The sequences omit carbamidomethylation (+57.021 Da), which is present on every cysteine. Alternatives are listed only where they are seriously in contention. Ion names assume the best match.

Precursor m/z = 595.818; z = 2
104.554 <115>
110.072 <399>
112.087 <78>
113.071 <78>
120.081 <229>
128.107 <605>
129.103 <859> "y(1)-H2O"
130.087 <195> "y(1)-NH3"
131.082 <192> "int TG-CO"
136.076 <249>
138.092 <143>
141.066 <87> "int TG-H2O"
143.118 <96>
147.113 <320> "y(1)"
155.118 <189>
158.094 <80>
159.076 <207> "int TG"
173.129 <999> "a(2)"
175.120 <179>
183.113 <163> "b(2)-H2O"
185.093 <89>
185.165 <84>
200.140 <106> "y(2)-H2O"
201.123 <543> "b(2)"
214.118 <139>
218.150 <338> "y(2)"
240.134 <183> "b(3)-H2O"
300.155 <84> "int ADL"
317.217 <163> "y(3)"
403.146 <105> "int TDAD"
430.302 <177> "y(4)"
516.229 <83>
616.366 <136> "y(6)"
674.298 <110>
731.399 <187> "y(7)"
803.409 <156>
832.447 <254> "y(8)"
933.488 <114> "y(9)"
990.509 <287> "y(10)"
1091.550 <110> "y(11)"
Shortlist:
* VTGTTDADLVAK: very strong
Mods: none
Theoretical neutral mass: 1189.6190 Da
Protein match: Dihydrolipoyl dehydrogenase (lpdA_2, A0ABR4RDU7)
Organism: Bordetella bronchiseptica
Measured neutral mass: 1189.621 Da

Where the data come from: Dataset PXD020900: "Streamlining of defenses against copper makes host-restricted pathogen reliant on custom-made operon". The sample material stems from Bordetella bronchiseptica. Sample details: material: cells; medium: Stainer-Scholte medium. Proteolysis: trypsin. The peptides were measured on Q Exactive.